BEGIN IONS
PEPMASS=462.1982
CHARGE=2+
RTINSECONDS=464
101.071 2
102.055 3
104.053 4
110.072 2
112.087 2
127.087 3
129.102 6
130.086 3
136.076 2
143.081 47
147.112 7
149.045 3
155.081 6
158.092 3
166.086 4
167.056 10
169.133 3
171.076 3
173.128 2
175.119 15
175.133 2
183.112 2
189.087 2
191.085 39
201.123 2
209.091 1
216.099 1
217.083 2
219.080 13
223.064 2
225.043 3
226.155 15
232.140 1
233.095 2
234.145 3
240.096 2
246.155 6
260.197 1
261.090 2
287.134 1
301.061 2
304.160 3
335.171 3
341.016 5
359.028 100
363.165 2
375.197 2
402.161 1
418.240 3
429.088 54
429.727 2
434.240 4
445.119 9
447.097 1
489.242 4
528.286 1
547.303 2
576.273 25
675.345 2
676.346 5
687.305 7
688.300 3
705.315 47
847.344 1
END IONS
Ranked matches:
1. SMESNAER (99%)
Mods: none
Elemental formula: C34H58N12O16S
Intensity explained: 33%
Cleavages seen: 6 of 7
Residues whose order the peaks leave open: S1-M2
Matched peaks:
mz,ion
175.12,y1
304.16,y2
375.20,y3
489.24,y4
576.27,y5
705.32,y6
219.08,b2
158.09,y1-NH3
287.13,y2-NH3
687.31,y6-H2O
191.09,a2
402.16,int(ESNA)
102.06,E immonium
104.05,M immonium
112.09,R-NH3 immonium

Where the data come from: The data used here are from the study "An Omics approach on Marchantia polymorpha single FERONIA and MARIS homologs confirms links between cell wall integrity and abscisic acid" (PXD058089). The material is from Marchantia polymorpha. Sample conditions: run type: fraction series; material: thallus with rhizoids; pooled conditions: Tak-1, Tak-2, Mpfer-1, Mpmri-1; extract: strong cation exchange fractionation; fraction: SCX fraction 5. Proteolysis: trypsin. The measurements used Q Exactive Plus as the mass spectrometer and HCD for fragmentation.